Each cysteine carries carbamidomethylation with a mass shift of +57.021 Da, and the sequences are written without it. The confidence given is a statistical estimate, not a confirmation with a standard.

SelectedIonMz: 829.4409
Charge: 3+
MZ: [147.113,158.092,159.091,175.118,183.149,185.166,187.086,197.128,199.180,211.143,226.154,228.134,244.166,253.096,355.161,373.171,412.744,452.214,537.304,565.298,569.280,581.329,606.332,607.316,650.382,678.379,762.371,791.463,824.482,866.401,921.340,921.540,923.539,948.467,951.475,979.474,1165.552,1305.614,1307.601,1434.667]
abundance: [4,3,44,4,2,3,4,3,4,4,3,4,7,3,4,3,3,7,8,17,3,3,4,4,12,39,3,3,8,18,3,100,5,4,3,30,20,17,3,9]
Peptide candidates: {"LVEQHGSDIWWTLPPEQLLPK": 0.90}
Molecular formula: C117H176N28O32 | Share of listed intensity explained: 78% | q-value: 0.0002 | From protein: Isoleucine--tRNA ligase, mitochondrial (IARS2, Q9NSE4) | Neutral mass: 2485.301 Da
Fragment ions:
- y1, 147.113
- imm. W, 159.091
- int LP-CO, 183.149
- a2, 185.166
- int LP, 211.143
- y2-H2O, 226.154
- y2, 244.166
- int PEQ, 355.161
- int GSDI, 373.171
- y7(2+), 412.744
- int PPEQ, 452.214
- int PPEQL, 565.298
- int PEQLL, 581.329
- b5, 607.316
- int PPEQLL, 678.379
- y7, 824.482
- b8, 866.401
- y8, 921.540
- b9, 979.474
- b10, 1165.552
- b12-H2O, 1434.667

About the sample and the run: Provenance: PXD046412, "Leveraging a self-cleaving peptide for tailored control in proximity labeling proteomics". In terms of species, the sample is from Homo sapiens. Conditions of this sample: material: cells; extract: streptavidin pull-down of biotinylated proteins. Peptides were produced with trypsin as the protease. The measurements were made on Q Exactive HF. Charge deconvolution was applied to those fragments whose charge was readable.